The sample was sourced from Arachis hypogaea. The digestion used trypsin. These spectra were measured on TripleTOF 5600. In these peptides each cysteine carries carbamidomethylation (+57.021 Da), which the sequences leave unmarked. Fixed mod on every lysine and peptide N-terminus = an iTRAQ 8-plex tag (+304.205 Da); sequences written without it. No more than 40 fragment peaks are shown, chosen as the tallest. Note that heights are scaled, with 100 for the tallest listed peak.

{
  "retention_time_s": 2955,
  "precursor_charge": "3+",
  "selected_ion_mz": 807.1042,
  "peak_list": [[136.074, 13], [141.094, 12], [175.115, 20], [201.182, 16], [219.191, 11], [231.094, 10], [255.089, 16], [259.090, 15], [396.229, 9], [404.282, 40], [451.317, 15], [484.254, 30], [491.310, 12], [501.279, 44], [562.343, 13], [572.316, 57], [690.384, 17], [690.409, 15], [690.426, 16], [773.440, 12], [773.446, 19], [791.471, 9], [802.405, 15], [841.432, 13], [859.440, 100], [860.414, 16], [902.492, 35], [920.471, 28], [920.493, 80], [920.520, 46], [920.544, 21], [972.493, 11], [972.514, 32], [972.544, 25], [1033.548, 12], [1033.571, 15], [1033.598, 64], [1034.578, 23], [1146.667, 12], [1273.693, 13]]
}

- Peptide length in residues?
  A total of 20 residues.

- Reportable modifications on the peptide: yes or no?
  The answer is no.

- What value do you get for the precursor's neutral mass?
  M = (m/z − 1.00728) × 3 = 2418.291 Da.

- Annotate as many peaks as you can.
  859.440 is y(8), 920.493 is b(6), 572.316 is y(5), 501.279 is y(4), 404.282 is b(1), 902.492 is b(6)-H2O, 972.514 is y(9), 484.254 is y(4)-NH3, 773.446 is b(5)-H2O, 690.409 is b(4), 1033.571 is b(7), 802.405 is y(7), 841.432 is y(8)-H2O, 562.343 is b(3), 1273.693 is y(12), 491.310 is b(2), 1146.667 is b(8), 791.471 is b(5)

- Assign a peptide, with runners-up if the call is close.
  #1 VSAQTELITSLLGTEAPTQR, probability 99%

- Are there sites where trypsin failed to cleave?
  The peptide contains none.